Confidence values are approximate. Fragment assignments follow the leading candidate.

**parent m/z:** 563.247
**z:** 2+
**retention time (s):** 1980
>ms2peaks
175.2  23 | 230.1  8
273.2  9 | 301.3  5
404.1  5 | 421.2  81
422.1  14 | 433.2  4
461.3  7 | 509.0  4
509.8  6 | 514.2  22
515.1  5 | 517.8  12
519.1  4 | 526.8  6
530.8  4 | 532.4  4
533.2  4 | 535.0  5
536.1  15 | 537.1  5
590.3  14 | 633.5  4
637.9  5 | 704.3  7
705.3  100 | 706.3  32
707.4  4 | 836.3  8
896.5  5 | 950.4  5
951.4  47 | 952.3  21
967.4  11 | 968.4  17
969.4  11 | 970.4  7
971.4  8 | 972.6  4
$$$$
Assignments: 175.2 (y1); 421.2 (y3); 536.1 (y4); 301.3 (b1); 461.3 (b2); 590.3 (b3); 705.3 (b4); 836.3 (b5); 951.4 (b6); 519.1 (y4-NH3); 273.2 (a1); 433.2 (a2); 422.1 (y3+i); 537.1 (y4+i); 706.3 (b4+i); 952.3 (b6+i)
Candidates, best first:
- [TMT6plex]-AC[Carbamidomethyl]EDMDR | 0.99
Modified residues: a TMT 6/10/11-plex tag on the N-terminus and carbamidomethylation on C2
Formula: C40[13C]4H73N12[15N]O17S2
Bond coverage: 6 of 6
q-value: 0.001
Observed mass: 1124.479 Da

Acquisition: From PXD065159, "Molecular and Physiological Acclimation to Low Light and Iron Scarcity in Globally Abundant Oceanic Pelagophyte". organism=Pelagomonas calceolata. Proteins were digested with trypsin. The fragmentation method was CID, and the measurements were made on LTQ Orbitrap Velos. Fragment masses are of low resolution, good to about 0.5 m/z.